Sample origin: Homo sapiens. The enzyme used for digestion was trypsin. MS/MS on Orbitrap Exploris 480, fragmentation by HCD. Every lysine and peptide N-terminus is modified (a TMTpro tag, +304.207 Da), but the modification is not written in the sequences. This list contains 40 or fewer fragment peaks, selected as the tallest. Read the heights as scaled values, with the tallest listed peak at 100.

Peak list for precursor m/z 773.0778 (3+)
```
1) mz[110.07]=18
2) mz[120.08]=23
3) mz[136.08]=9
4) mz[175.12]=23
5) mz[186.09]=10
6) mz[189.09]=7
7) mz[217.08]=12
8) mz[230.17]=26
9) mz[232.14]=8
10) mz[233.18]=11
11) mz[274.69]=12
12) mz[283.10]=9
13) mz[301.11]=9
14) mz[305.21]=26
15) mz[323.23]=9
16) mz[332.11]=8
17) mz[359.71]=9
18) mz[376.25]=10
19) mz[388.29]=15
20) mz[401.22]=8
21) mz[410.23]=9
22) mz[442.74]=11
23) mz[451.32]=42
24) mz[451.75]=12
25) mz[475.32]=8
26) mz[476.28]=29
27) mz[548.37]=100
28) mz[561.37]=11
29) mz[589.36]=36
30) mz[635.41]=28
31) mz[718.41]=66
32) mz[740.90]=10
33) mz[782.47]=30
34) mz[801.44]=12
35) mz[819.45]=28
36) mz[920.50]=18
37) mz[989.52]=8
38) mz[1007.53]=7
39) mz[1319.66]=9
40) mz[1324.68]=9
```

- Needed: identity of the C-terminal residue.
  Residue: lysine (K).

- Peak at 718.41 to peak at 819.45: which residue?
  The observed gap, 101.04, agrees with the residue mass of threonine (T), 101.05.

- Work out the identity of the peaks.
  451.32: y1 +K
548.37: y2 +P
274.69: y2++
635.41: y3 +S
782.47: y4 +F
476.28: b2 +GN
589.36: b3 +I
718.41: b4 +E
819.45: b5 +T
920.50: b6 +T
1007.53: b7 +S
801.44: b5-H2O
989.52: b7-H2O
561.37: a3
186.09: int. GQ
189.09: int. TS
217.08: int. SE
301.11: int. DGQ
332.11: int. SED
120.08: imm. F
305.21: intact tag

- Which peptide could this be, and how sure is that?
  GNIETTSEDGQVFSPK 99%

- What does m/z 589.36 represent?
  m/z 589.36 is b3: the first 3 residues (GNI), charge 1+.